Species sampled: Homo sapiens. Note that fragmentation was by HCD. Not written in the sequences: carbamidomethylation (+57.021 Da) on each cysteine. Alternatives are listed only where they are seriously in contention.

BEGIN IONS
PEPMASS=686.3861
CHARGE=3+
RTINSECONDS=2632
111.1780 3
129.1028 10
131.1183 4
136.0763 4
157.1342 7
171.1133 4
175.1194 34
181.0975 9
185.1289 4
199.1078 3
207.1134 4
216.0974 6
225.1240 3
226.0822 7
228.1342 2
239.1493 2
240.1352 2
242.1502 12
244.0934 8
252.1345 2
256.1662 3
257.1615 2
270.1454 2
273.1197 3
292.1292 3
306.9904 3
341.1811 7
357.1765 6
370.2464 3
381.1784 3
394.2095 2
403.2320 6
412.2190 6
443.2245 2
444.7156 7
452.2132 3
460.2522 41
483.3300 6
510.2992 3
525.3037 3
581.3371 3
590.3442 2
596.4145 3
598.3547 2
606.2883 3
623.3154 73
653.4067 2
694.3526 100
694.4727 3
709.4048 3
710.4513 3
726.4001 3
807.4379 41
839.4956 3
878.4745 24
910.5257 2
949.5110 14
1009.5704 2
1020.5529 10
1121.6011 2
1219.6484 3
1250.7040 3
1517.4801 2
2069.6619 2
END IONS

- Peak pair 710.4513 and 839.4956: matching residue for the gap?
  The peaks are 129.0443 apart, matching glutamate (E) with residue mass 129.0426.

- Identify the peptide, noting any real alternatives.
  VLR(cit)IINEPTAAAIAYGLDR [98%]

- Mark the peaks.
  136.0763  imm(Y)
157.1342  internal AI-CO
171.1133  internal GL
175.1194  y1
181.0975  internal PT-H2O
185.1289  internal AI
199.1078  internal PT
216.0974  internal NE-CO
226.0822  internal NE-H2O
228.1342  internal IN
244.0934  internal NE
252.1345  internal PTA-H2O
256.1662  internal AAI
270.1454  internal PTA
273.1197  y2-NH3
292.1292  internal AYG
341.1811  internal PTAA
357.1765  internal INE
370.2464  b3
403.2320  y3
412.2190  internal PTAAA
443.2245  y4-NH3
460.2522  y4
483.3300  b4
510.2992  b9-H2O(2+)
525.3037  internal PTAAAI
581.3371  b11-H2O(2+)
590.3442  b11(2+)
596.4145  b5
606.2883  y5-NH3
623.3154  y5
694.3526  y6
709.4048  b14-NH3(2+)
710.4513  b6
807.4379  y7
839.4956  b7
878.4745  y8
949.5110  y9
1020.5529  y10
1121.6011  y11
1250.7040  b12